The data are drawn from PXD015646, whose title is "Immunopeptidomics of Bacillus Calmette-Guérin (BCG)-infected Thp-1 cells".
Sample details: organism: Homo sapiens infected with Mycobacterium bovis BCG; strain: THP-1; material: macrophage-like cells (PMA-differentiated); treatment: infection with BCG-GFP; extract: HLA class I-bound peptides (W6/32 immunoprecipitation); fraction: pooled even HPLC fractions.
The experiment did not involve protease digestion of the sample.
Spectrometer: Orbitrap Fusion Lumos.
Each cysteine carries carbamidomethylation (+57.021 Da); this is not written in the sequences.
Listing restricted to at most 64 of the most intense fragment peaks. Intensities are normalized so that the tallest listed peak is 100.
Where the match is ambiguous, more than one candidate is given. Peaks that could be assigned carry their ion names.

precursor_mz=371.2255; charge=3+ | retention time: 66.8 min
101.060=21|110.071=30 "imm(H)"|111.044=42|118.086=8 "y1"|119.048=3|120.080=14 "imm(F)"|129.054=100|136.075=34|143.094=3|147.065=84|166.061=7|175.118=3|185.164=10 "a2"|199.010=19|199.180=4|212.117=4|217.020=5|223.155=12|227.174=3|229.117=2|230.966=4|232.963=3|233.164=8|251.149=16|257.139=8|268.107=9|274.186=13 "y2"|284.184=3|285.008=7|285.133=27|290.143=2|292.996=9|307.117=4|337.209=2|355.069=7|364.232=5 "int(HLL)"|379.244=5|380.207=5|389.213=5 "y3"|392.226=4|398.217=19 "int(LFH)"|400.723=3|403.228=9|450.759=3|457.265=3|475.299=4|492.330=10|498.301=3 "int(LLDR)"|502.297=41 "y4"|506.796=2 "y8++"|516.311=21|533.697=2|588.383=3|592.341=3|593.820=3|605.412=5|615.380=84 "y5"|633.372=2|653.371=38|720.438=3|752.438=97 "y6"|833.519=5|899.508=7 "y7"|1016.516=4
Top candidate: VLFHLLDRV
Confidence: very strong, 99%
Modified residues: none; Mass error: -0.3 ppm; Share of listed intensity explained: 36%; Bonds covered: 8 of 8; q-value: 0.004; Protein match: Protein MON2 homolog (MON2, Q7Z3U7); Precursor neutral mass: 1110.655 Da; Residues whose order the peaks leave open: none